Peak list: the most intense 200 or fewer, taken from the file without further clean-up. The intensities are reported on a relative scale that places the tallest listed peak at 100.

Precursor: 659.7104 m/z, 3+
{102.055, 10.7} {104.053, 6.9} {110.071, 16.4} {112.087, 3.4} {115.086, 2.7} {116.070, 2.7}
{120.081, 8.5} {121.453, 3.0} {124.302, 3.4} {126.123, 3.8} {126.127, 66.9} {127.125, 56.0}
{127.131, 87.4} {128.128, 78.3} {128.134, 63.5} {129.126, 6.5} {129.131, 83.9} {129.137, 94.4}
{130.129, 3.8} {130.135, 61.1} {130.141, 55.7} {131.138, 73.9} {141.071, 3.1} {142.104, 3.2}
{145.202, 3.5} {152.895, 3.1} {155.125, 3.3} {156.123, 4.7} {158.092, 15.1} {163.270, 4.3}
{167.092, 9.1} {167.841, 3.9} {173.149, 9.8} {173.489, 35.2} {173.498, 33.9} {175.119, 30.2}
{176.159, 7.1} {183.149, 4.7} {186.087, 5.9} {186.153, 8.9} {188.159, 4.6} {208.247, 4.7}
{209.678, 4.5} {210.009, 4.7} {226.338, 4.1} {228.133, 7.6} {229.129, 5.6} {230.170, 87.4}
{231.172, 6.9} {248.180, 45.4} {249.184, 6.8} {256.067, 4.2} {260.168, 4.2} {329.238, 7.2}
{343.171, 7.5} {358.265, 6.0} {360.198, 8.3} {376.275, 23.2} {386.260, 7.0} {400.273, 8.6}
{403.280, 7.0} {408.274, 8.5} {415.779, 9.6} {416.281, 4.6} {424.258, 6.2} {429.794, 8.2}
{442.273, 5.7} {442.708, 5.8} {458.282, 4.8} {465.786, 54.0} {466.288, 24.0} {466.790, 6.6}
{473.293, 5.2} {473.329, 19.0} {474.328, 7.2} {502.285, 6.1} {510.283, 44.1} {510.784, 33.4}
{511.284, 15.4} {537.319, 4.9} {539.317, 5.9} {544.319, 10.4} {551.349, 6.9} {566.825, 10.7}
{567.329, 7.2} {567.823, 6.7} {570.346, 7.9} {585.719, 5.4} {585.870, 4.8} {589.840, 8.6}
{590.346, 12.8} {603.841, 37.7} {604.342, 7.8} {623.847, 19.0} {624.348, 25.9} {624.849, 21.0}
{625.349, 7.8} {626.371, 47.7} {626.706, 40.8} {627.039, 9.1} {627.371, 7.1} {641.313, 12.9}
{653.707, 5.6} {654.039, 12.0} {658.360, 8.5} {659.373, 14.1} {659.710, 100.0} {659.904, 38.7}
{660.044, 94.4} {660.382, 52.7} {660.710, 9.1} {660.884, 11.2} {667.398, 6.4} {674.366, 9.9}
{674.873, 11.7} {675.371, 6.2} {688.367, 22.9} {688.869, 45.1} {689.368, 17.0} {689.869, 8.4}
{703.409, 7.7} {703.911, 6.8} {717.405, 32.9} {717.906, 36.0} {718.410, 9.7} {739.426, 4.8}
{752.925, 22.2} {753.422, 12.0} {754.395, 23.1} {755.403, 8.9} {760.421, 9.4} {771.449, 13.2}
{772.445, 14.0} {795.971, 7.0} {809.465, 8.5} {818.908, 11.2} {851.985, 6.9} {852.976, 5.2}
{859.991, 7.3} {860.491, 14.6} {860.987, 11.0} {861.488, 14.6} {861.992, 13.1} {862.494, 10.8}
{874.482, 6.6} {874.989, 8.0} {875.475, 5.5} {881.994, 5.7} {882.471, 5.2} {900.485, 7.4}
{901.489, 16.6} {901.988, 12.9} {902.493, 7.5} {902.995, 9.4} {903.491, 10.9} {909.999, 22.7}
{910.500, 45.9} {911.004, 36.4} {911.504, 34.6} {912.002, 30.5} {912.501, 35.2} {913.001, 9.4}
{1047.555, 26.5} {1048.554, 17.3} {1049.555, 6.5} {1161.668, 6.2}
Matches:
1) [TMT6plex]-K[Succinyl]K[TMT6plex]DFELNALNAR (very likely)
Modified residues: a TMT 6/10/11-plex tag on the N-terminus, succinylation on K1 and a TMT 6/10/11-plex tag on K2; Elemental formula: C82[13C]8H147N21[15N]2O26; Matched intensity: 52%; Bond coverage: 9 of 11; Observed mass: 1976.109 Da; Stretches of unproven order: L6-N7, N10-A11
Matched peaks: 102.055 E immonium, 112.087 R-17 immonium, 120.081 F immonium, 126.123 tag reporter, 126.127 tag reporter, 127.125 tag reporter, 127.131 tag reporter, 128.128 tag reporter, 128.134 tag reporter, 129.126 tag reporter, 129.131 tag reporter, 129.137 tag reporter, 130.129 tag reporter, 130.135 tag reporter, 130.141 tag reporter, 131.138 tag reporter, 158.092 y1-17, 175.119 y1, 229.129 y2-17, 230.170 tag ion, 231.172 tag ion 13C, 343.171 y3-17, 360.198 y3, 408.274 b2^2, 458.282 b1, 465.786 b3^2, 466.288 b3^2 13C, 466.790 b3^2 13C2, 539.317 b4^2, 544.319 y5, 603.841 b5^2, 604.342 b5^2 13C, 653.707 prec-18^3, 654.039 prec-17^3, 659.710 prec^3, 660.044 prec^3 13C, 660.382 prec^3 13C2, 717.405 b7^2, 717.906 b7^2 13C, 718.410 b7^2 13C2, 752.925 b8^2, 753.422 b8^2 13C, 760.421 y11^2, 771.449 y7, 809.465 b9^2, 882.471 y8-18, 900.485 y8, 1047.555 y9, 1048.554 y9 13C, 1049.555 y9 13C2

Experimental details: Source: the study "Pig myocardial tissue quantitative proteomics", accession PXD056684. The biological source of the sample is Sus scrofa domesticus. Proteins were digested with trypsin. For these measurements the instrument was Orbitrap Fusion and fragmentation was done by HCD.